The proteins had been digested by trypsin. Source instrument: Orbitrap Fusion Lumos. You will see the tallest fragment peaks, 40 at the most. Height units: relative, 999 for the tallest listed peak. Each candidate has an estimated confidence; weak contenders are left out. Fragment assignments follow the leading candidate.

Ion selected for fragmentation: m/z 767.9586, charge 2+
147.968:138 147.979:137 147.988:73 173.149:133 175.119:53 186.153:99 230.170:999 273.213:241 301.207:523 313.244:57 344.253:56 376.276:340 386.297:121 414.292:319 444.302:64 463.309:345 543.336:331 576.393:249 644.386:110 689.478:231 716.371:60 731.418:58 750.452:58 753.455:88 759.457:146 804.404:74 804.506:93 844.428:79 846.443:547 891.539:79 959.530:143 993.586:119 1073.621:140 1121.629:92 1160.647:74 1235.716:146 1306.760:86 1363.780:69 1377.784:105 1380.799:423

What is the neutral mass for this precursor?
Neutral mass = 2 × (m/z − 1.00728) = 1533.903 Da.

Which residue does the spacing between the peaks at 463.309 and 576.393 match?
The separation is 113.084, consistent with leucine or isoleucine (L/I) at residue mass 113.084.

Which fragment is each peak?
cleaved tag = 230.170 | a1 = 273.213 | b1 = 301.207 | y1 = 376.276 | a2 = 386.297 | b2 = 414.292 | y2 = 463.309 | b3 = 543.336 | y3 = 576.393 | b4 = 644.386 | y4 = 689.478 | b5 = 731.418 | y5 = 804.506 | b6 = 846.443 | y6 = 891.539 | b7 = 959.530 | y8 = 1121.629

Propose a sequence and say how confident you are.
[+229.1629]-AIETSDIISK[+229.1629], probability 0.99

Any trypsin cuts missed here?
Missed sites: 0.

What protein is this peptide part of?
Serine/threonine-protein phosphatase PGAM5, mitochondrial (PXMP2, A0A8C0SZW9), residues 153 to 162 (shared; other genes: 1).